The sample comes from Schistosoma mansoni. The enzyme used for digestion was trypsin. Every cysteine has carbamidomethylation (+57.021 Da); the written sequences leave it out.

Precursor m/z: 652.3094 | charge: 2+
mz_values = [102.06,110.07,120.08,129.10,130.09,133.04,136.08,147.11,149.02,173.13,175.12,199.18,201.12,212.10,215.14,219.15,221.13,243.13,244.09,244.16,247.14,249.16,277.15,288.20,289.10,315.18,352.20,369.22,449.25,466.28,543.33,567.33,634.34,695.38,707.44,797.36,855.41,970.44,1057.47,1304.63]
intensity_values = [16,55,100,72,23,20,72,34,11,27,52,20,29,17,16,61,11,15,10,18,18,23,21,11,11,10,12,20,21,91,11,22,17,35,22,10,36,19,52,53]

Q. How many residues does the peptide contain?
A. 12 residues in total.

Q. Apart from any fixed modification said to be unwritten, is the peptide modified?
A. Negative.

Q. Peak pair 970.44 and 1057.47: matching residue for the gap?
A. The peaks are 87.03 apart, matching serine (S) with residue mass 87.03.

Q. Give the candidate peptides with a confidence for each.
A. VFSDCGATPPPR
Reliability: 99%

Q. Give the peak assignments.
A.
imm F	120.08
y4+	466.28
a2+	219.15
y10+	1057.47
y1+	175.12
y8+	855.41
y7+	695.38
y5+	567.33
y4-NH3+	449.25
y3+	369.22
imm C(cam)	133.04
y9+	970.44
b2+	247.14
y3-NH3+	352.20
internal-CGA	289.10

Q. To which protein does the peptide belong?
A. Heterogeneous nuclear ribonucleoprotein l (Hnrnp l), putative (A0A3Q0KBW8), residues 545 to 556.

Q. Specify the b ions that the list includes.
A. b2.